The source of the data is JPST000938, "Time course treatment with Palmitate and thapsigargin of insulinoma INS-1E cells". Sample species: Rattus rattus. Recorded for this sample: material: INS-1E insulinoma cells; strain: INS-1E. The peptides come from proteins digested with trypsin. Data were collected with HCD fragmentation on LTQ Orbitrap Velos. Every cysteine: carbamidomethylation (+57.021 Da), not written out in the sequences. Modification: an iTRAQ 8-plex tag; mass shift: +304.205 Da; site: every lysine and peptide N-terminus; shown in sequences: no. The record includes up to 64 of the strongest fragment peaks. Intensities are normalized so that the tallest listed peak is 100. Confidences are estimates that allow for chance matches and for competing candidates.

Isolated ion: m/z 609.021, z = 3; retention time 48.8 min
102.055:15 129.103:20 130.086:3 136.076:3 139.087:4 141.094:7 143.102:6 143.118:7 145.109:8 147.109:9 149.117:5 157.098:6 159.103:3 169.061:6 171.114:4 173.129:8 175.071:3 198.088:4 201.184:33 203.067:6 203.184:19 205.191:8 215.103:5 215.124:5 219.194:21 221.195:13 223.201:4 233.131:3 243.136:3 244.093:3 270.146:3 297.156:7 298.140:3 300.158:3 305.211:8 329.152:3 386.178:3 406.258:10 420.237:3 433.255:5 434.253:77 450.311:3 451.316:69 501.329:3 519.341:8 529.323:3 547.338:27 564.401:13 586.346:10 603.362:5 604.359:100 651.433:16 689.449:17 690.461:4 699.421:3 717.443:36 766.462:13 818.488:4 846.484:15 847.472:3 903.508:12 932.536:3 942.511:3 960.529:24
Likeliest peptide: ELGLEGGVDSLK [99%]
Modified residues: only the fixed ones
Monoisotopic mass: 1824.0454 Da
Matched intensity: 72%
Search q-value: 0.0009
From protein: DnaJ heat shock protein family (Hsp40) member C9 (Dnajc9, A0ABK0KXH0)
Location: 206-217
Measured neutral mass: 1824.041 Da
Annotation:
102.06 E immonium
129.10 internal GV-CO
143.12 internal LG-CO
157.10 internal GV
171.11 internal LG
175.07 internal DS-CO
203.07 internal DS
215.10 internal VD
243.14 internal LE
244.09 internal EGG
300.16 internal GLE
305.21 tag ion
406.26 a1
434.25 b1
451.32 y1
519.34 a2
529.32 b2-H2O
547.34 b2
564.40 y2
586.35 b3-H2O
604.36 b3
651.43 y3
689.45 a4
690.46 a4 isotope
717.44 b4
766.46 y4
818.49 a5
846.48 b5
903.51 b6
932.54 a7
942.51 b7-H2O
960.53 b7